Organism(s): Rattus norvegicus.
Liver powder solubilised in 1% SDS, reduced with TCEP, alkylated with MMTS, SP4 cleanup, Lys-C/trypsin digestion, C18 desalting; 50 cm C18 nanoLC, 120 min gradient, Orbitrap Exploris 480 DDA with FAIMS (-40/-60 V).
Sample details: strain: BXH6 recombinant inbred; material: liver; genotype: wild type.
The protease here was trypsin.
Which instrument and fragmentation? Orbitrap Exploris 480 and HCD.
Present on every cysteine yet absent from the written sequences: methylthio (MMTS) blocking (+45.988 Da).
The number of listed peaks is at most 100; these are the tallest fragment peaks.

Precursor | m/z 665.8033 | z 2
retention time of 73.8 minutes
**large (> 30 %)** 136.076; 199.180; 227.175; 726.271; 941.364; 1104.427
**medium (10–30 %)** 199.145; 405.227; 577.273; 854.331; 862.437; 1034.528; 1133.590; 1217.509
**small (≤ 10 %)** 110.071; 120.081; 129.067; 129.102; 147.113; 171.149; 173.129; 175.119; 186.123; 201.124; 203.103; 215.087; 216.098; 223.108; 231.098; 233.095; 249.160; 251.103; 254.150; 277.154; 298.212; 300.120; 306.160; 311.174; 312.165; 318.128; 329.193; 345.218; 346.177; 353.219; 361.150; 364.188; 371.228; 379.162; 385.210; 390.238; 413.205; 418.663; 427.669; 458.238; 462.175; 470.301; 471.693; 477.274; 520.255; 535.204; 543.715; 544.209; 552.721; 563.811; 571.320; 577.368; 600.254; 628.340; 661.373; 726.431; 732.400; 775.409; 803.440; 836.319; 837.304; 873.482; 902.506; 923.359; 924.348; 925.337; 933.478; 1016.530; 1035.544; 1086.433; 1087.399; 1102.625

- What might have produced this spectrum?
  * ILYSQCGDVMR, firm, 99%

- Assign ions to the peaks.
  136.076 -> imm Y; 175.119 -> y1+; 199.180 -> a2+; 216.098 -> int(SQ); 223.108 -> int(YS-CO); 227.175 -> b2+; 249.160 -> int(LY-CO); 251.103 -> int(YS); 277.154 -> int(LY); 306.160 -> y2+; 346.177 -> int(LYS-H2O); 361.150 -> int(YSQ-H2O); 364.188 -> int(LYS); 379.162 -> int(YSQ); 390.238 -> b3+; 405.227 -> y3+; 418.663 -> y7-H2O++; 427.669 -> y7++; 462.175 -> y8-H2O++; 477.274 -> b4+; 520.255 -> y4+; 543.715 -> y9-H2O++; 544.209 -> y9-NH3++; 552.721 -> y9++; 577.273 -> y5+; 600.254 -> y10-H2O++; 726.271 -> y6+; 836.319 -> y7-H2O+; 837.304 -> y7-NH3+; 854.331 -> y7+; 923.359 -> y8-H2O+; 941.364 -> y8+; 1087.399 -> y9-NH3+; 1104.427 -> y9+; 1217.509 -> y10+

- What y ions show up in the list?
  y1, y2, y3, y4, y5, y6, y7, y8, y9 and y10.

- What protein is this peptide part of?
  Myosin light polypeptide 6 (Myl6, Q64119), residues 27 to 37 (shared; other genes: 2).